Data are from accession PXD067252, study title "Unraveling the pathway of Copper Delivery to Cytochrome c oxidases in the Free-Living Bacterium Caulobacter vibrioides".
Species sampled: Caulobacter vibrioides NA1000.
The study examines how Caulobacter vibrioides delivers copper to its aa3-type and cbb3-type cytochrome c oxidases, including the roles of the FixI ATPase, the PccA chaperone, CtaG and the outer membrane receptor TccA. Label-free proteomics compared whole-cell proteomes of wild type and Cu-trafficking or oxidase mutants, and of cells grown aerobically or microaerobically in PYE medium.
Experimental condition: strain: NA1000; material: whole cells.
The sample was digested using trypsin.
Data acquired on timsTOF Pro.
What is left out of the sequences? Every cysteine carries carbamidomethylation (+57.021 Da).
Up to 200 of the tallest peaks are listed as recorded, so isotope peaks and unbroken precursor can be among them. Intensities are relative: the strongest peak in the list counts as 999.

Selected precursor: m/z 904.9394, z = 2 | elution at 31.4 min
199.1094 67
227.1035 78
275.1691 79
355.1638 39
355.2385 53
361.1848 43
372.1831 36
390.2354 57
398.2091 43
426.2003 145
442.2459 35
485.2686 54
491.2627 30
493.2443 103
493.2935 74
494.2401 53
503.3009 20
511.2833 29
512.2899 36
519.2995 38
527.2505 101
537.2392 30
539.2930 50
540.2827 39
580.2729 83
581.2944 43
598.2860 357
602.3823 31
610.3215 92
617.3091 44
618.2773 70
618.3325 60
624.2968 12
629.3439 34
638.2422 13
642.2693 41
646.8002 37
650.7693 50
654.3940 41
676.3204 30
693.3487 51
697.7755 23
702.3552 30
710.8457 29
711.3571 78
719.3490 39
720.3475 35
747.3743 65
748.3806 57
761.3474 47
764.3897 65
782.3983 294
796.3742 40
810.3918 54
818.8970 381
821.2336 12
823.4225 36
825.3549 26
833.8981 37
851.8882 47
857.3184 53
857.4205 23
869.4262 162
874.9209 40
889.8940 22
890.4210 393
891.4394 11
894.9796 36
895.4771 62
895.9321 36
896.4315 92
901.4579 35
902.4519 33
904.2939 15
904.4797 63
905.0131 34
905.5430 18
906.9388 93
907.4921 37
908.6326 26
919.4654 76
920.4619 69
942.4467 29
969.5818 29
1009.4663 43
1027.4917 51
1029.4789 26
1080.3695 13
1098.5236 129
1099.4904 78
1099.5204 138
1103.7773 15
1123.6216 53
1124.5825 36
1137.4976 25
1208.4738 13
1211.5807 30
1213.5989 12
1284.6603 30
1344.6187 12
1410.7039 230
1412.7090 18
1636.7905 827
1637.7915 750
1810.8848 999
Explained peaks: 275.17 y3+ +GAK, 493.24 y5+ +SM, 890.42 y8+ +PNW, 1027.49 y9+ +H, 1098.52 y10+ +A, 1211.58 y11+ +I, 1410.70 y13+ +QA, 1636.79 y15+ +PE, 818.90 y15++, 869.43 y16++ +T, 527.25 b5+, 598.29 b6+ +A, 711.36 b7+ +I, 782.40 b8+ +A, 919.47 b9+ +H, 796.37 b15++, 1009.47 y9-H2O+, 810.39 y15-NH3++, 580.27 b6-H2O+, 693.35 b7-H2O+, 764.39 b8-H2O+, 901.46 b9-H2O+, 895.93 parent-H2O++, 896.43 parent-NH3++, 199.11 internal TP, 227.10 internal PE, 355.16 internal PEQ, 426.20 internal PEQA, 610.32 internal PEQAIA, 920.46 b9+ 13C, 1099.52 y10+ 13C, 1637.79 y15+ 13C
Proposed sequence: ATPEQAIAHPNWSMGAK
Match probability: 99%
PTMs: none
Formula: C79H121N23O24S
Calculated monoisotopic mass: 1807.8676 Da
Precursor mass error: -1.8 ppm
Bond coverage: 11 of 16
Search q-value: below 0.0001
Protein: 1-deoxy-D-xylulose 5-phosphate reductoisomerase (dxr, B8GWR7)
Location: 194-210
Species: Caulobacter vibrioides
Precursor neutral mass: 1807.864 Da